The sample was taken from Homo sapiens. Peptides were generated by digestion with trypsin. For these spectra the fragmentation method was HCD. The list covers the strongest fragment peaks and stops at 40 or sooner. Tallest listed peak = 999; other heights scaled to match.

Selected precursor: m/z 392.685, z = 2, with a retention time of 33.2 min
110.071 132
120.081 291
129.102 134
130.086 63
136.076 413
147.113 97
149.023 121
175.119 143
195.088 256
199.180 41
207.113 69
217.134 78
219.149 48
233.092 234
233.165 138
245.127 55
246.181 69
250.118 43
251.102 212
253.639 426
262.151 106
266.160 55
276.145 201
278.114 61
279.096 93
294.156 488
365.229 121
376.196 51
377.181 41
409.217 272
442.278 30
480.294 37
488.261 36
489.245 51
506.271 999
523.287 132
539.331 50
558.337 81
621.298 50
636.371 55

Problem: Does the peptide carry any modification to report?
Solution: Negative.

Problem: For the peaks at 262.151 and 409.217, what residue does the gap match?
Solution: A difference of 147.066 is observed; it matches phenylalanine (F), residue mass 147.068.

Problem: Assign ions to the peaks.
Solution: y(4) at 506.271 | y(4)++ at 253.639 | imm. Y at 136.076 | imm. F at 120.081 | y(3) at 409.217 | a(2) at 251.102 | y(1) at 175.119 | y(2) at 262.151 | b(2) at 279.096 | y(2)-NH3 at 245.127 | y(4)-NH3 at 489.245 | y(5) at 621.298 | y(4)-H2O at 488.261

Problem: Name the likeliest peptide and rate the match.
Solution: {"YDPFSR": "99%"}